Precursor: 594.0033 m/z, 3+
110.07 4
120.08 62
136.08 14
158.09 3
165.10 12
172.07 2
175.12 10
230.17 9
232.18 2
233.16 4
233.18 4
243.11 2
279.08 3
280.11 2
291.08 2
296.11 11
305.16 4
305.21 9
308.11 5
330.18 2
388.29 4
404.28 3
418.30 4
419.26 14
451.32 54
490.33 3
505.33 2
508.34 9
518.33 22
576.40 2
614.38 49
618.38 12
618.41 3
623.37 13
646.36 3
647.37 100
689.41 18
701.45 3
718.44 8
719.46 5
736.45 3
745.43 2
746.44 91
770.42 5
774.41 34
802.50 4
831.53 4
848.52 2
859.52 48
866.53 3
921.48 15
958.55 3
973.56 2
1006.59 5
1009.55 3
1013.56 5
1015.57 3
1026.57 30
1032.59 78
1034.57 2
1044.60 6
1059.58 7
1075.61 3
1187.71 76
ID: (tmtpro)-NVEVLFC(cam)YK(tmtpro) (prob. 99%)
Molecular formula: C70[13C]14H132N14[15N]4O21S; Calculated mass: 1778.9886 Da; Explained intensity: 58%; Protein match: Heat shock protein 75 kDa, mitochondrial isoform X2 (TRAP1, A0A9F2RC40); Residues: 359-367; Taxon: Python bivittatus; Order not fixed by the main ion series: none
Labelled peaks: b3 at 647.37 | b4 at 746.44 | F immonium at 120.08 | y1 at 451.32 | y2 at 614.38 | b5 at 859.52 | y3 at 774.41 | b2 at 518.33 | y4 at 921.48 | b1 at 419.26 | Y immonium at 136.08 | intact tag at 305.21 | a4 at 718.44 | b6 at 1006.59 | FC(cam) internal at 308.11 | a5 at 831.53 | a2 at 490.33 | FC(cam)-CO internal at 280.11 | y5 at 1034.57

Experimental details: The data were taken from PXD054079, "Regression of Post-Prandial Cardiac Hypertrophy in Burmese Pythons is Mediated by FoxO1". Organism(s): Python bivittatus. Sample details: material: heart ventricle tissue; mixed: pooled feeding timepoints (TMT multiplex). Digestion enzyme: trypsin. The mass spectrometer was Q Exactive HF-X. Processing: isotope clusters collapsed and converted to charge 1; other peaks left as measured.